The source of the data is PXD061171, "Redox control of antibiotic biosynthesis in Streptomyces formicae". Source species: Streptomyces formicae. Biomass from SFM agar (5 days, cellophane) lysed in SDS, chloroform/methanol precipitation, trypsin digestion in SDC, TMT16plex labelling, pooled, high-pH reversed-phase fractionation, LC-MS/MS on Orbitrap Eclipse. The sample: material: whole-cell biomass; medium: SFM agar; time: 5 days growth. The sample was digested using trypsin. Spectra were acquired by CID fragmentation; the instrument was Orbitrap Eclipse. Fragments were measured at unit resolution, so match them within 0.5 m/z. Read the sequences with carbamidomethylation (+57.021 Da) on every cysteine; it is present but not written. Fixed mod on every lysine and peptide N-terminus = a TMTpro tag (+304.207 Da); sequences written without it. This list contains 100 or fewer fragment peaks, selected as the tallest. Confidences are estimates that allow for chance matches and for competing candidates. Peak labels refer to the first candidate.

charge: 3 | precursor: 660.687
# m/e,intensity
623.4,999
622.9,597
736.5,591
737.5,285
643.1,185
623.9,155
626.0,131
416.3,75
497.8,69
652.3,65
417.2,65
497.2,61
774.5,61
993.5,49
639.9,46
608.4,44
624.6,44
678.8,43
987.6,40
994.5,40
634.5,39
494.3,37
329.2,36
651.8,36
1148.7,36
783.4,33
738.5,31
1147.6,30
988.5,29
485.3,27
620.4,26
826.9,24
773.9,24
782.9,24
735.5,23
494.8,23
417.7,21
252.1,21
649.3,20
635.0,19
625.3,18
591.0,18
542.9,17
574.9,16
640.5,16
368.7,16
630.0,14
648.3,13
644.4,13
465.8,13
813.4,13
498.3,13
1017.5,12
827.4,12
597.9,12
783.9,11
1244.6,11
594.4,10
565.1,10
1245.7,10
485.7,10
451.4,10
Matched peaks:
y3: 329.2
y4: 416.3
y11²⁺: 497.8
b3: 594.4
y14²⁺: 622.9
y17-H2O²⁺: 735.5
b5: 736.5
b5 isotope: 737.5
b15-H2O²⁺: 773.9
b15²⁺: 782.9
b8: 987.6
b8 isotope: 988.5
y11: 993.5
y11 isotope: 994.5
y13: 1147.6
y14: 1244.6
y14 isotope: 1245.7
Interpretation: TSTAAPPGPPGGPTASPGR
Posterior probability: 0.90
Could also be: none
Molecular formula: C79[13C]7H139N23[15N]2O28
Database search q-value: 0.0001
Species: Streptomyces formicae
Order not shown by the fragments: T1-T3, P7-G8, P9-A15, P17-R19